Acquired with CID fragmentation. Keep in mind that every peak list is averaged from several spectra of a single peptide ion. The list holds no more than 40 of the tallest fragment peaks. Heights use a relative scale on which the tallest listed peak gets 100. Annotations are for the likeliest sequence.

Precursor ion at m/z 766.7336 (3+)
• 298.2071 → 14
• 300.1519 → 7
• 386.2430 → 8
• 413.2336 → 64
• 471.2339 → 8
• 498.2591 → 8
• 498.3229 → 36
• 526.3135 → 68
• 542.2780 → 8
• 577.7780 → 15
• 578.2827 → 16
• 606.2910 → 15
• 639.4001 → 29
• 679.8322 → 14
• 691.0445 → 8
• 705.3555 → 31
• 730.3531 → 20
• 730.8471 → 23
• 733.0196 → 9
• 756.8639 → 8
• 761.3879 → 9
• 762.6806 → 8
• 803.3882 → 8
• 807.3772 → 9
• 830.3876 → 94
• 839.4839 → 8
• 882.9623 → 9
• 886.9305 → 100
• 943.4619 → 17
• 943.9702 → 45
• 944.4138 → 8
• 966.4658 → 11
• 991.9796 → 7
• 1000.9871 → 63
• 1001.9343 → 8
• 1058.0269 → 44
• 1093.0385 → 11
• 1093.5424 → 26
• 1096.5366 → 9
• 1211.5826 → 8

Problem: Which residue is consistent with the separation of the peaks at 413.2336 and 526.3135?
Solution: The spacing of 113.0799 matches leucine or isoleucine (L/I), whose residue mass is 113.0841.

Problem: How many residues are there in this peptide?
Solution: Residue count: 21.

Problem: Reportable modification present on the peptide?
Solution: No, none to report.

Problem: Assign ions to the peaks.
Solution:
807.3772 y7
944.4138 y8 +H
577.7780 y10++ +PL
1211.5826 y11 +G
606.2910 y11++
679.8322 y12++ +F
730.3531 y13++ +T
830.3876 y15++ +EA
886.9305 y16++ +I
943.4619 y17++ +I
1000.9871 y18++ +D
705.3555 y19+++ +L
1093.0385 y20++ +A
298.2071 b3 +LAL
413.2336 b4 +D
526.3135 b5 +I
639.4001 b6 +I
839.4839 b8 +EA
756.8639 y14-H2O++
991.9796 y18-H2O++
498.3229 a5
300.1519 internal ALD
471.2339 internal DIIE
578.2827 y10++ M+1
730.8471 y13++ M+1
1093.5424 y20++ M+1

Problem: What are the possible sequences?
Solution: LALDIIEATFGPLHDDTIDTK - very high, 99%